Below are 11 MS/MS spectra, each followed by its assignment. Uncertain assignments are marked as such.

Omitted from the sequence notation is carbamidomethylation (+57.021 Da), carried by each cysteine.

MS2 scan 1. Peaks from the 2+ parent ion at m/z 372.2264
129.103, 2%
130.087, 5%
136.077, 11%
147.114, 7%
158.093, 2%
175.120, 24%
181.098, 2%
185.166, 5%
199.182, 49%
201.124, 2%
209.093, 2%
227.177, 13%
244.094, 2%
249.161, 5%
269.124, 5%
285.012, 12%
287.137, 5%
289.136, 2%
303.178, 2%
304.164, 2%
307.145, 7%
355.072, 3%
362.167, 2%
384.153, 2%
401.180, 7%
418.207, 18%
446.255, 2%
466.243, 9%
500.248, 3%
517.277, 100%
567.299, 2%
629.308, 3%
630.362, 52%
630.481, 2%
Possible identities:
1. LLVGEGR	moderate
Observed mass: 742.438 Da
Peak annotations:
129.103, 2% (unknown)
130.087, 5% (unknown)
136.077, 11% (unknown)
147.114, 7% (unknown)
158.093, 2% (y_1-NH3)
175.120, 24% (y_1)
181.098, 2% (unknown)
185.166, 5% (unknown)
199.182, 49% (a_2)
201.124, 2% (unknown)
209.093, 2% (unknown)
227.177, 13% (b_2)
244.094, 2% (internal GEG)
249.161, 5% (unknown)
269.124, 5% (unknown)
285.012, 12% (unknown)
287.137, 5% (unknown)
289.136, 2% (unknown)
303.178, 2% (unknown)
304.164, 2% (unknown)
307.145, 7% (unknown)
355.072, 3% (unknown)
362.167, 2% (unknown)
384.153, 2% (unknown)
401.180, 7% (y_4-NH3)
418.207, 18% (y_4)
446.255, 2% (unknown)
466.243, 9% (unknown)
500.248, 3% (y_5-NH3)
517.277, 100% (y_5)
567.299, 2% (unknown)
629.308, 3% (unknown)
630.362, 52% (y_6)
630.481, 2% (unknown)

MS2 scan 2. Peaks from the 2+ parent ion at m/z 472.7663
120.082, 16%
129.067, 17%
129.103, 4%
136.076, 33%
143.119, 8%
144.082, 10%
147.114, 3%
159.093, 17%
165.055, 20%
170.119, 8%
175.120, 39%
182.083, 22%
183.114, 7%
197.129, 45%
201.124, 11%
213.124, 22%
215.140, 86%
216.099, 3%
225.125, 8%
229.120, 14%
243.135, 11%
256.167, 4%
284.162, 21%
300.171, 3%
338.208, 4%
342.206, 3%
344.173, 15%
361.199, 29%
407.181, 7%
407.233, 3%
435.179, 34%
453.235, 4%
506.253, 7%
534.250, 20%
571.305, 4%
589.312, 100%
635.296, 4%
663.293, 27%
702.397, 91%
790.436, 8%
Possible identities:
1. EILDLWR	moderate
Observed mass: 943.518 Da
Peak annotations:
120.082, 16% (unknown)
129.067, 17% (unknown)
129.103, 4% (unknown)
136.076, 33% (unknown)
143.119, 8% (unknown)
144.082, 10% (unknown)
147.114, 3% (unknown)
159.093, 17% (Imm-W)
165.055, 20% (unknown)
170.119, 8% (unknown)
175.120, 39% (y_1)
182.083, 22% (unknown)
183.114, 7% (unknown)
197.129, 45% (unknown)
201.124, 11% (internal LD-CO)
213.124, 22% (unknown)
215.140, 86% (a_2)
216.099, 3% (unknown)
225.125, 8% (b_2-H2O)
229.120, 14% (internal LD)
243.135, 11% (b_2)
256.167, 4% (unknown)
284.162, 21% (unknown)
300.171, 3% (internal LW)
338.208, 4% (b_3-H2O)
342.206, 3% (internal ILD)
344.173, 15% (y_2-NH3)
361.199, 29% (y_2)
407.181, 7% (unknown)
407.233, 3% (unknown)
435.179, 34% (unknown)
453.235, 4% (b_4-H2O)
506.253, 7% (unknown)
534.250, 20% (unknown)
571.305, 4% (y_4-H2O)
589.312, 100% (y_4)
635.296, 4% (unknown)
663.293, 27% (unknown)
702.397, 91% (y_5)
790.436, 8% (unknown)

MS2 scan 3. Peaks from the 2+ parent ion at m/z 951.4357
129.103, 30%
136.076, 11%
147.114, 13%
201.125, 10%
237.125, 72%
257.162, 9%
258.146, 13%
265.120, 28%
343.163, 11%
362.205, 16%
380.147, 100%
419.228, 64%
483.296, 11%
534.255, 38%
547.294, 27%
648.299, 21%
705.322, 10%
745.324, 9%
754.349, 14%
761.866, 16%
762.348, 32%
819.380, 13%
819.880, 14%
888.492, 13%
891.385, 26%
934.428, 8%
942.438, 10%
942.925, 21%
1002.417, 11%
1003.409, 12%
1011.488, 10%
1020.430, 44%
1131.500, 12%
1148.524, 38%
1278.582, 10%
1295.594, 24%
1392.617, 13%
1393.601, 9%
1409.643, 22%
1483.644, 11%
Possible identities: no confident match
Observed mass: 1900.857 Da

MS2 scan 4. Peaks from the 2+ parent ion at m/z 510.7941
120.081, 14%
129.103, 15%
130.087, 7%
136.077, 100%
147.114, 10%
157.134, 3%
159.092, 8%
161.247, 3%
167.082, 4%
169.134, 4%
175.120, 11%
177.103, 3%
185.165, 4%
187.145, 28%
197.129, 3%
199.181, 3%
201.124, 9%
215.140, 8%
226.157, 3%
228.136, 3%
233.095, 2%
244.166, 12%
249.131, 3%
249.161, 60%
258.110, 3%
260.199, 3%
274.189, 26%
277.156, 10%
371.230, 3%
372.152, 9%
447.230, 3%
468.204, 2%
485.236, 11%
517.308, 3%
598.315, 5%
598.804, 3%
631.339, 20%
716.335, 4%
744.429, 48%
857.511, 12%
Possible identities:
1. YLLNEQLK	high
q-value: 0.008; Observed mass: 1019.574 Da
Peak annotations:
120.081, 14% (unknown)
129.103, 15% (y_1-H2O)
130.087, 7% (y_1-NH3)
136.077, 100% (Imm-Y)
147.114, 10% (y_1)
157.134, 3% (unknown)
159.092, 8% (unknown)
161.247, 3% (unknown)
167.082, 4% (unknown)
169.134, 4% (unknown)
175.120, 11% (unknown)
177.103, 3% (unknown)
185.165, 4% (unknown)
187.145, 28% (unknown)
197.129, 3% (unknown)
199.181, 3% (unknown)
201.124, 9% (unknown)
215.140, 8% (unknown)
226.157, 3% (unknown)
228.136, 3% (internal LN)
233.095, 2% (unknown)
244.166, 12% (unknown)
249.131, 3% (unknown)
249.161, 60% (a_2)
258.110, 3% (internal EQ)
260.199, 3% (y_2)
274.189, 26% (unknown)
277.156, 10% (b_2)
371.230, 3% (y_3-NH3)
372.152, 9% (internal NEQ)
447.230, 3% (unknown)
468.204, 2% (unknown)
485.236, 11% (internal LNEQ)
517.308, 3% (y_4)
598.315, 5% (unknown)
598.804, 3% (unknown)
631.339, 20% (y_5)
716.335, 4% (unknown)
744.429, 48% (y_6)
857.511, 12% (y_7)

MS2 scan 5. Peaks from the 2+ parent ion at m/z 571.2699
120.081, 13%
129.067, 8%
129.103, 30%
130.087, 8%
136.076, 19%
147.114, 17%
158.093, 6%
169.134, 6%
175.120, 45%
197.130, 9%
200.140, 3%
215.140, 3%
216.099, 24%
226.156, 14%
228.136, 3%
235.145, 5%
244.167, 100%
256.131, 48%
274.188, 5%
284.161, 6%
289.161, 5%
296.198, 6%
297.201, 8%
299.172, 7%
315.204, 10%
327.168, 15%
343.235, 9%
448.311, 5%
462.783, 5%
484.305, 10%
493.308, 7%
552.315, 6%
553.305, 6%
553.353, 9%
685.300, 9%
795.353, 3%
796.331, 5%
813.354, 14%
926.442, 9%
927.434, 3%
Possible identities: unknown
Observed mass: 1140.525 Da

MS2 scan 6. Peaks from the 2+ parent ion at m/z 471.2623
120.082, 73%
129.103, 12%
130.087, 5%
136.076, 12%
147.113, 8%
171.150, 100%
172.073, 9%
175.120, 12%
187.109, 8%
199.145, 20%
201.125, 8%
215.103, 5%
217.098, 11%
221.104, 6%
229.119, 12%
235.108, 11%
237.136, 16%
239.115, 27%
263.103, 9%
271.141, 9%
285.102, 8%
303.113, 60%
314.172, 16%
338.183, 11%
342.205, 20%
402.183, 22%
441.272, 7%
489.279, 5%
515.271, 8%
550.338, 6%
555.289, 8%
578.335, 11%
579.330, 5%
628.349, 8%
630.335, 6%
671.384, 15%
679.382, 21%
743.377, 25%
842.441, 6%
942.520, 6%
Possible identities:
1. VVDARPER	very low
Observed mass: 940.510 Da
Peak annotations:
120.082, 73% (unknown)
129.103, 12% (unknown)
130.087, 5% (unknown)
136.076, 12% (unknown)
147.113, 8% (unknown)
171.150, 100% (a_2)
172.073, 9% (unknown)
175.120, 12% (y_1)
187.109, 8% (unknown)
199.145, 20% (b_2)
201.125, 8% (unknown)
215.103, 5% (unknown)
217.098, 11% (unknown)
221.104, 6% (unknown)
229.119, 12% (unknown)
235.108, 11% (unknown)
237.136, 16% (unknown)
239.115, 27% (unknown)
263.103, 9% (unknown)
271.141, 9% (unknown)
285.102, 8% (unknown)
303.113, 60% (unknown)
314.172, 16% (b_3)
338.183, 11% (unknown)
342.205, 20% (unknown)
402.183, 22% (unknown)
441.272, 7% (unknown)
489.279, 5% (unknown)
515.271, 8% (unknown)
550.338, 6% (unknown)
555.289, 8% (unknown)
578.335, 11% (unknown)
579.330, 5% (unknown)
628.349, 8% (y_5)
630.335, 6% (unknown)
671.384, 15% (unknown)
679.382, 21% (unknown)
743.377, 25% (y_6)
842.441, 6% (y_7)
942.520, 6% (unknown)

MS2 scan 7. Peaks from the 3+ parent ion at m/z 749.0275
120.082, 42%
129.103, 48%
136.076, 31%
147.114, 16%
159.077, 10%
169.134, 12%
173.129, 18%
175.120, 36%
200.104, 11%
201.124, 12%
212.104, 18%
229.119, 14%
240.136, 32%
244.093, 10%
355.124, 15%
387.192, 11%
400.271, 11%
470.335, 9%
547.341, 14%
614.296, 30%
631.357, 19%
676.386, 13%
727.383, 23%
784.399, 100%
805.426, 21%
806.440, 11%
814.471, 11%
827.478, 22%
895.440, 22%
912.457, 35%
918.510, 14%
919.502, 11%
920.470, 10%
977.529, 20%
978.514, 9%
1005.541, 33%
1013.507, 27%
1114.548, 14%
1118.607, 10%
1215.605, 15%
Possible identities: unknown
Observed mass: 2244.061 Da

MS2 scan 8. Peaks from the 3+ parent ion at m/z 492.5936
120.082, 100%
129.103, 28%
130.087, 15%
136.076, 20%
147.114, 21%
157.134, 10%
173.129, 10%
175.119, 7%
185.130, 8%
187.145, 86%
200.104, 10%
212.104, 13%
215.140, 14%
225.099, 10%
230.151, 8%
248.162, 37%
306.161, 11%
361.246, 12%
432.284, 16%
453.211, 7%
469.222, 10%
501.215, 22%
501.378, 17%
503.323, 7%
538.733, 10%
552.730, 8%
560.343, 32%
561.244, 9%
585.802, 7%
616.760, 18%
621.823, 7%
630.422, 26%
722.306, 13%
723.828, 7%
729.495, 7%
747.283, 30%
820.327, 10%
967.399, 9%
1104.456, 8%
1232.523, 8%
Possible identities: no confident match
Observed mass: 1474.759 Da

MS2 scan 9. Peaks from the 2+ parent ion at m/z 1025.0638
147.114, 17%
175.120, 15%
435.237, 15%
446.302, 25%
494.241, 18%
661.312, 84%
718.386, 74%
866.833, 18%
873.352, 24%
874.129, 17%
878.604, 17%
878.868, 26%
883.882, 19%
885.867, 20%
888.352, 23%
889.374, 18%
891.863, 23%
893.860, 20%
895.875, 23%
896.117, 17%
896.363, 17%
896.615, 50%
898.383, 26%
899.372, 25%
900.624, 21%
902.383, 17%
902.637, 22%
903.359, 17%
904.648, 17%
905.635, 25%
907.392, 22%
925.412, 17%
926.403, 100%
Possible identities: not identified
Observed mass: 2048.113 Da

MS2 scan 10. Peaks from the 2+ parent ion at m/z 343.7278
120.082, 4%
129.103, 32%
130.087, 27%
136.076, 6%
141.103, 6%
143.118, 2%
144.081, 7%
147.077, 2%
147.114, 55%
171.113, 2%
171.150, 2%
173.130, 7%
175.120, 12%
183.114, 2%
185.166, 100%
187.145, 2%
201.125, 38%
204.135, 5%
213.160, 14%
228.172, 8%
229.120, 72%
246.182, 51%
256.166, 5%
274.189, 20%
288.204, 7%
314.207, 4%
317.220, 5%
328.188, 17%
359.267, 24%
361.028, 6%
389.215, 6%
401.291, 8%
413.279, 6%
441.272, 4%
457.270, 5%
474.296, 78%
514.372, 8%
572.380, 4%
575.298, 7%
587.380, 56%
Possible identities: no confident match
Observed mass: 685.441 Da

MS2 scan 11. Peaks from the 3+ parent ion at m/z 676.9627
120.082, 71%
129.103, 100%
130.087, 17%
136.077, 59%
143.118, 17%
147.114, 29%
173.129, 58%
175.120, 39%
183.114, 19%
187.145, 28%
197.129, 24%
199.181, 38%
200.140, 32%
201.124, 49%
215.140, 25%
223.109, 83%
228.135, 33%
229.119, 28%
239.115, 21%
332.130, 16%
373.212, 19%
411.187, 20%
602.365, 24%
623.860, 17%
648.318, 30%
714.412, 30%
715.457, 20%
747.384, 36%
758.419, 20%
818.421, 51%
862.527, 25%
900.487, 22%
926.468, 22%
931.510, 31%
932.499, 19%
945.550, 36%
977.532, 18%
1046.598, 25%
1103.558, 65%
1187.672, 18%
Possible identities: unassigned
Observed mass: 2027.866 Da

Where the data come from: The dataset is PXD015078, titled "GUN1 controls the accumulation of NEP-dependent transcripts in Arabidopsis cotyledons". Organism(s): Arabidopsis thaliana. Soluble protein extracts from 6-day-old seedlings grown on plates with or without the plastid translation inhibitor lincomycin were analysed by DDA proteomics to find chloroplast transit peptide fragments. Wild type and gun1 mutants were compared; the runs here are wild type (Col-0) only. Digested with trypsin. Spectra were acquired on Q Exactive.